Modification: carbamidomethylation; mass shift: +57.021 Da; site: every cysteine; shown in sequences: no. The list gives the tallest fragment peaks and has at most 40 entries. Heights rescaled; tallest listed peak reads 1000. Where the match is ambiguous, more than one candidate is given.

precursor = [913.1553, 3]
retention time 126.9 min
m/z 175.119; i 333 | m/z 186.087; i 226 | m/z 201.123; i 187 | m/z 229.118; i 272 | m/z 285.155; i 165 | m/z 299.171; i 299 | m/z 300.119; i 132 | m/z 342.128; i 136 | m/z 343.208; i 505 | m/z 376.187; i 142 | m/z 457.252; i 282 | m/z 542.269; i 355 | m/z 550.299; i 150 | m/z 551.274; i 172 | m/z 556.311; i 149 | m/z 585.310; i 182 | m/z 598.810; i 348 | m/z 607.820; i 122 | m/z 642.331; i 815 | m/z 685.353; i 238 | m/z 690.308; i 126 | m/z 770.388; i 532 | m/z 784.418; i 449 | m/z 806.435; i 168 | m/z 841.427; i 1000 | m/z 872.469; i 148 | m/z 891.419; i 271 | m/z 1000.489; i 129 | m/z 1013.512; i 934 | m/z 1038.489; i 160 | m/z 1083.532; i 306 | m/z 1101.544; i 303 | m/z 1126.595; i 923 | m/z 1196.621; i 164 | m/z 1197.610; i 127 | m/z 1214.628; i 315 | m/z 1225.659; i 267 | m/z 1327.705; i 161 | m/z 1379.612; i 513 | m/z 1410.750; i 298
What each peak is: 175.119 = y1 +R | 343.208 = y3 +PA | 457.252 = y4 +N | 585.310 = y5 +Q | 642.331 = y6 +G | 770.388 = y7 +Q | 841.427 = y8 +A | 1013.512 = y10 +TA | 1126.595 = y11 +L | 1225.659 = y12 +V | 1410.750 = y14 +GQ | 556.311 = b6 | 685.353 = b7 +E | 784.418 = b8 +V | 1000.489 = b10 +SE | 1101.544 = b11 +T | 551.274 = b11²⁺ | 1214.628 = b12 +I | 607.820 = b12²⁺ | 1327.705 = b13 +L | 806.435 = b16²⁺ +GQV | 1083.532 = b11-H2O | 542.269 = b11-H2O²⁺ | 1196.621 = b12-H2O | 1197.610 = b12-NH3 | 598.810 = b12-H2O²⁺ | 186.087 = internal-GQ | 201.123 = internal-ID-CO | 229.118 = internal-ID | 285.155 = internal-GQV | 299.171 = internal-LGQ
Match: AGIDKAEVSETILGQVLTAAQGQNPAR [0.99]
Mods: none
Molecular formula: C116H197N35O41
Theoretical neutral mass: 2736.4406 Da
Cleavages seen: 17 of 26
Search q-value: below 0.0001
Source protein: Acetyl-CoA acetyltransferase (phbA, Q5LXA8)
Residues: 41-67
Measured neutral mass: 2736.444 Da
Residues the ladder does not order: A1-A6, S9-E10, G14-Q15, T18-A19, P25-A26

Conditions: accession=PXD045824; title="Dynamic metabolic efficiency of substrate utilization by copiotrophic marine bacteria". The study's record names Alteromonas macleodii and Ruegeria pomeroyi DSS-3. Recorded for this sample: strain: DSS-3; material: cells; medium: glucose + acetate. Digestion: trypsin. Instrument of acquisition: Orbitrap Fusion.